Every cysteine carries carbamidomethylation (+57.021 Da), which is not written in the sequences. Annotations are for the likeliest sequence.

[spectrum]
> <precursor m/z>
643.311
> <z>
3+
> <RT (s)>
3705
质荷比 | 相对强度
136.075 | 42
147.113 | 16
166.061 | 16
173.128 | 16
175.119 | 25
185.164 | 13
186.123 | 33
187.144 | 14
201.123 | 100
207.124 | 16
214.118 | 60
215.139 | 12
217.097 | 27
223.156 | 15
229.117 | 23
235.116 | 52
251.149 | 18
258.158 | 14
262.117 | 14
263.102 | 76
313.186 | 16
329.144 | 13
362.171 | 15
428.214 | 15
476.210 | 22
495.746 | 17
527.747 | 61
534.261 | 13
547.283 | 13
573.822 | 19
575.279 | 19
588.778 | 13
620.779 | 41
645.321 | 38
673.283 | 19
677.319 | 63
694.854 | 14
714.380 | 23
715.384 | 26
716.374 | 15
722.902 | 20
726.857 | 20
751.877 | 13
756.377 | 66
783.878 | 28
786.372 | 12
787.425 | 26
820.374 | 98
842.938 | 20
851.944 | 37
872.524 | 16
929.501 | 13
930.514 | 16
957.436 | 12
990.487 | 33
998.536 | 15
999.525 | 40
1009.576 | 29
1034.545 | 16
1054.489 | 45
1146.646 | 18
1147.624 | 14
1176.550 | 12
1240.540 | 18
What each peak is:
y1+ +R 175.119
y6+ 820.374
y7+ +H 957.436
y8+ +P 1054.489
y8++ 527.747
y10+ +GE 1240.540
y10++ 620.779
y11++ +I 677.319
y12++ +V 726.857
y13++ +N 783.878
b2+ +FD 263.102
b3+ +V 362.171
b4+ +N 476.210
b5+ +V 575.279
y6-CH4SO+ 756.377
y8-CH4SO+ 990.487
y8-CH4SO++ 495.746
y10-CH4SO+ 1176.550
y10-CH4SO++ 588.778
y11-CH4SO++ 645.321
y12-CH4SO++ 694.854
y13-CH4SO++ 751.877
a5+ 547.283
int. VNV 313.186
int. DVN 329.144
int. DVNV 428.214
Peptide candidates: {"FDVNVIGEPHPTM[Oxidation]NWR": "99%"}
Theoretical neutral mass: 1926.9047 Da
Neutral mass: 1926.911 Da

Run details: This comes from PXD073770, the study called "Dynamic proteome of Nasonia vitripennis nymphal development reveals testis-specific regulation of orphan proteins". The specimen is from Nasonia vitripennis. Cleavage enzyme: trypsin. Note that the instrument was Q Exactive HF.